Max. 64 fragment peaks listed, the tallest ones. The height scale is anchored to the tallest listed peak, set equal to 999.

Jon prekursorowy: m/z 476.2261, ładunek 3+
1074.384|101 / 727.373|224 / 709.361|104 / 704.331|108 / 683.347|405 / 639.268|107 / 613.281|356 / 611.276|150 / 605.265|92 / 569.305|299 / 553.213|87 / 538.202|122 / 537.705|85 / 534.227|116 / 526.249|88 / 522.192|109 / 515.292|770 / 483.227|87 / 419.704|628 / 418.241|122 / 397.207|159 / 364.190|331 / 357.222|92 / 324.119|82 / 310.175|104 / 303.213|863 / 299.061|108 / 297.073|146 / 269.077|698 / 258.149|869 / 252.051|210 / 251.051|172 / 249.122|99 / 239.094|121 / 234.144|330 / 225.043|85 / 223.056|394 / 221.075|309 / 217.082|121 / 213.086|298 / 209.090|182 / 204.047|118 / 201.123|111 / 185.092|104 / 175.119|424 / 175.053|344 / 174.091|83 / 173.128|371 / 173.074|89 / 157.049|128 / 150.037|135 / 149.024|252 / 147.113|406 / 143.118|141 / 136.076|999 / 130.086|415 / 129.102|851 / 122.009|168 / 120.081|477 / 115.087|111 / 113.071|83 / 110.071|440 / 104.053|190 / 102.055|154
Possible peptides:
1) SIRPDNMSEYSK - 99%
Modified residues: none | Molecular formula: C59H95N17O22S | Cleavages seen: 9 of 11 | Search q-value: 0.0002 | Order not fixed by the main ion series: S1-I2, P4-D5
Annotation:
1074.384|101 ? / 727.373|224 ? / 709.361|104 ? / 704.331|108 ? / 683.347|405 b6 / 639.268|107 ? / 613.281|356 y5 / 611.276|150 ? / 605.265|92 y10-NH3 2+ / 569.305|299 b5 / 553.213|87 ? / 538.202|122 ? / 537.705|85 ? / 534.227|116 ? / 526.249|88 y4 / 522.192|109 ? / 515.292|770 ? / 483.227|87 internal RPDN / 419.704|628 ? / 418.241|122 ? / 397.207|159 y3 / 364.190|331 ? / 357.222|92 b3 / 324.119|82 ? / 310.175|104 ? / 303.213|863 ? / 299.061|108 ? / 297.073|146 ? / 269.077|698 ? / 258.149|869 ? / 252.051|210 ? / 251.051|172 ? / 249.122|99 ? / 239.094|121 ? / 234.144|330 y2 / 225.043|85 ? / 223.056|394 ? / 221.075|309 ? / 217.082|121 ? / 213.086|298 ? / 209.090|182 ? / 204.047|118 ? / 201.123|111 b2 / 185.092|104 ? / 175.119|424 ? / 175.053|344 ? / 174.091|83 ? / 173.128|371 a2 / 173.074|89 ? / 157.049|128 ? / 150.037|135 ? / 149.024|252 ? / 147.113|406 y1 / 143.118|141 ? / 136.076|999 immonium Y / 130.086|415 y1-NH3 / 129.102|851 y1-H2O / 122.009|168 ? / 120.081|477 ? / 115.087|111 ? / 113.071|83 ? / 110.071|440 ? / 104.053|190 immonium M / 102.055|154 immonium E

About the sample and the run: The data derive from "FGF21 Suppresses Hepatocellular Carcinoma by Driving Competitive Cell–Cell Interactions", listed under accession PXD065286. Sample organism: Canis lupus familiaris. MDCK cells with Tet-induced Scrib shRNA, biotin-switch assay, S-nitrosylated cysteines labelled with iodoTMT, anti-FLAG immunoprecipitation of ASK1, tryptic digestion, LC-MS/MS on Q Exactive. The sample: strain: MDCK; material: cells; genotype: FLAG-tagged ASK1 stable expression with tetracycline-inducible Scrib shRNA; extract: biotin switch, anti-FLAG immunoprecipitation of ASK1, trypsin digest. Digest: trypsin. Analysis was carried out on Q Exactive.